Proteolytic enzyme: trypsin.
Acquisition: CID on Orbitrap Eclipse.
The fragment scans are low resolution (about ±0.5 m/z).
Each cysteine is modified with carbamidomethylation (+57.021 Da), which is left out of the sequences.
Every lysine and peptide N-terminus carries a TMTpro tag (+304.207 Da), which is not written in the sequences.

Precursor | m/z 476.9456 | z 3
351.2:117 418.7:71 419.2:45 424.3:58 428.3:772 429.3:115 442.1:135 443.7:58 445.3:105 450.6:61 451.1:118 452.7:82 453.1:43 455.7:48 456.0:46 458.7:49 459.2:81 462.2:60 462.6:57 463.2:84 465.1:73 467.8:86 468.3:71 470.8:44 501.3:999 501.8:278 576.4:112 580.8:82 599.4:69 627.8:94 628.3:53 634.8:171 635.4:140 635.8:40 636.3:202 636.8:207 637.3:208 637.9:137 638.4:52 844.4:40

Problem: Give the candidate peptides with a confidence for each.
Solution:
1) GTLPGRDPVGR (0.99)

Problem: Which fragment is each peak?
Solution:
ion	m/z
y4	428.3
b2	463.2
b3	576.4
b6^2+	443.7
b7^2+	501.3
b9^2+	599.4
b10^2+	627.8
b2-H2O	445.3
y4 isotope	429.3

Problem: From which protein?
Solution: N-acetyltransferase domain-containing protein (KY5_3653, A0A291QAF4), residues 180 to 190.

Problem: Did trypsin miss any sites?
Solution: Yes; the enzyme missed 1, after R6.

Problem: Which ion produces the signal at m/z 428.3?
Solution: The peak at m/z 428.3 belongs to y4, i.e. the last 4 residues (PVGR), charge 1+.